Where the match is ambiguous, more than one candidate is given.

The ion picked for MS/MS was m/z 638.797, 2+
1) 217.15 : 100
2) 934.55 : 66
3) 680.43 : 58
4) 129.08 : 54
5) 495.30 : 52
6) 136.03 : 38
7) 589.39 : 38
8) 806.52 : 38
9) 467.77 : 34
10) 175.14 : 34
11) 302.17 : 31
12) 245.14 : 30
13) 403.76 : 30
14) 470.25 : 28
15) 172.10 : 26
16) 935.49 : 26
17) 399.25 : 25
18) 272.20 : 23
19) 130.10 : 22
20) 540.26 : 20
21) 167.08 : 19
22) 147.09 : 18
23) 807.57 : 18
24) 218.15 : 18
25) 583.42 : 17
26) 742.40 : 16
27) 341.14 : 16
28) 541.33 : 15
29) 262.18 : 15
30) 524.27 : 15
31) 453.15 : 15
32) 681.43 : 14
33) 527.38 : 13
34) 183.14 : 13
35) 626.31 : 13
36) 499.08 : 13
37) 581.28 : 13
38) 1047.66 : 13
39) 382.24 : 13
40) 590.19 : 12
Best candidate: MLGAGS[+79.9663]PLAHSR, probability 99%
Intensity explained: 60% | Organism: Mus musculus | Stretches of unproven order: M1-L2, A4-S6
Fragment ions: 175.14 is y1, 217.15 is a2, 245.14 is b2, 262.18 is y2, 302.17 is b3, 382.24 is y3-NH3, 399.25 is y3, 403.76 is y8-H3PO4++, 467.77 is y10-H3PO4++, 470.25 is y4, 524.27 is y11-H3PO4++, 583.42 is y5, 589.39 is precursor-H3PO4++, 680.43 is y6, 681.43 is y6 M+1, 806.52 is y8-H3PO4, 807.57 is y8-H3PO4 M+1, 934.55 is y10-H3PO4, 935.49 is y10-H3PO4 M+1, 1047.66 is y11-H3PO4

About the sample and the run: Derived from Mus musculus. Data acquired on Orbitrap Fusion Lumos. Fragments were measured at unit resolution, so match them within 0.5 m/z.